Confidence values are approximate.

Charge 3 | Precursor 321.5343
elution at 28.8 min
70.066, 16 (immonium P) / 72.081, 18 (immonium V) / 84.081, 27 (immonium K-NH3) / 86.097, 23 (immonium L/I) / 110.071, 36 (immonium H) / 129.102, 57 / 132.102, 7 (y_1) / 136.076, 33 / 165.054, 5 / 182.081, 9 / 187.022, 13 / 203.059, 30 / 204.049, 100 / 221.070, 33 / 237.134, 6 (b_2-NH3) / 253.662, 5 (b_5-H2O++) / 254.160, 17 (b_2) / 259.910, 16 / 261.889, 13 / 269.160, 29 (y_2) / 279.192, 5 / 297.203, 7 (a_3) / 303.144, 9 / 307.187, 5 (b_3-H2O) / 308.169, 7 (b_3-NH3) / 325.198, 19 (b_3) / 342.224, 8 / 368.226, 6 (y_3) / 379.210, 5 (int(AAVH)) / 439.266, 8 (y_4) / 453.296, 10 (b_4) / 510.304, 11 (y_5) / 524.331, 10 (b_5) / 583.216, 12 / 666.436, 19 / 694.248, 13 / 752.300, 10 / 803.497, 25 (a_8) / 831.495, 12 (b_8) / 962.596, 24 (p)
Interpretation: RPAKAAVHL
Probability: 0.99
Modifications: none | Formula: C43H75N15O10 | Error: -1.1 ppm | Matched intensity: 47% | Cleavages seen: 7 of 8 | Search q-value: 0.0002 | Order not shown by the fragments: R1-P2

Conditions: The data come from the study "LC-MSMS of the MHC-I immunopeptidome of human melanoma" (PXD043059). Organism(s): Homo sapiens. Experimental condition: extract: MHC class I immunoprecipitated peptides. Protease treatment was omitted before the peptides were measured. These spectra were measured on orbitrap.